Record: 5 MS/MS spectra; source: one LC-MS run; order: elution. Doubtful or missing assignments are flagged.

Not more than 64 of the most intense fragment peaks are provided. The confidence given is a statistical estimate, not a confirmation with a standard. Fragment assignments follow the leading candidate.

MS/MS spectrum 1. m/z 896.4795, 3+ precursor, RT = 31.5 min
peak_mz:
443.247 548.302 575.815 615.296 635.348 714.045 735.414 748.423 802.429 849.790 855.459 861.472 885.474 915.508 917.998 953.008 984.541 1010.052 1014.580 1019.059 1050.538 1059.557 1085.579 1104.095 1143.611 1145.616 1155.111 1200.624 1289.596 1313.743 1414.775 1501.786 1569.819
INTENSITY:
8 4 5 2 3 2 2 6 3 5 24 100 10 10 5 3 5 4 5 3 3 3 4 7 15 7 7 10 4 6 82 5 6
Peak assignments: none
Possible sequences: not identified

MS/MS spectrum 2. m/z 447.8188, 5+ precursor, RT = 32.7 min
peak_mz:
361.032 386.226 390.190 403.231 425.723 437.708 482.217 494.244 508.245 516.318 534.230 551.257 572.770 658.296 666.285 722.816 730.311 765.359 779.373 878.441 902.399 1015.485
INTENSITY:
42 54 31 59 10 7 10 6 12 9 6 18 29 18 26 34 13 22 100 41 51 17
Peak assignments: none
Possible sequences: no confident match

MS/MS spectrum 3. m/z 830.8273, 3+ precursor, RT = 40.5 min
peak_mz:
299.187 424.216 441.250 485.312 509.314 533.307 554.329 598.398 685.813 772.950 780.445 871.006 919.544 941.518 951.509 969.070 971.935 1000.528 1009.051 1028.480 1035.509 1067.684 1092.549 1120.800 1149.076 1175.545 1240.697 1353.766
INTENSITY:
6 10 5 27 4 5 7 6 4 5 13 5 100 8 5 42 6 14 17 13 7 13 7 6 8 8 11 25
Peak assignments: {"485.31": "y4", "598.40": "y5 +L", "1067.68": "y10", "871.01": "y17++", "919.54": "y18++ +P", "969.07": "y19++ +V", "441.25": "b5", "554.33": "b6 +I", "424.22": "b5-NH3"}
Possible sequences: {"AAALNIVPTSTGAAK[Carbamidomethyl]AVSLVLPQLK": 0.35}

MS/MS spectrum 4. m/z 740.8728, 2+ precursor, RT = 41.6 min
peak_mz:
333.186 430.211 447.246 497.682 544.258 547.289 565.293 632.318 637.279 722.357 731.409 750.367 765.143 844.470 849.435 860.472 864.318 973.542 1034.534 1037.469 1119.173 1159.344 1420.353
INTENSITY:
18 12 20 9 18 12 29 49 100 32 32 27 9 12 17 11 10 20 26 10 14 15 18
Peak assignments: {"632.32": "y5", "844.47": "y7 +IV", "637.28": "b6", "750.37": "b7 +I", "849.44": "b8 +V", "430.21": "y3-NH3", "544.26": "y4-NH3"}
Possible sequences: {"VVDLADIVANNWK and an aluminium ion in place of three protons (+23.958 Da), position not fixed by the fragments": 0.40}

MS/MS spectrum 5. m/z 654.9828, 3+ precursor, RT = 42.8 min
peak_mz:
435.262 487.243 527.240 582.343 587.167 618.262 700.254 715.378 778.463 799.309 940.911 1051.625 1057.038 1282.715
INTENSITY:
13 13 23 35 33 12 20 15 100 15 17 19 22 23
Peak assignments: {"582.34": "y4", "778.46": "y6 +PV", "587.17": "b5", "700.25": "b6 +L", "799.31": "b7 +V"}
Possible sequences: {"EGNFDLVGNNTPVFFIR plus an aluminium ion in place of three protons (+23.958 Da), site not determined": 0.40}

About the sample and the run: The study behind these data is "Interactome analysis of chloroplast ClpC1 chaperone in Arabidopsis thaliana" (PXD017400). Derived from Arabidopsis thaliana. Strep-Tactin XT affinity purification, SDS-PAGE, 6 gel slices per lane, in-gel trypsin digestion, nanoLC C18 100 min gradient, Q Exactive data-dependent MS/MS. Experimental condition: material: rosette leaf, StrepTactin affinity eluate. The proteins were cleaved with trypsin. Acquired on Q Exactive.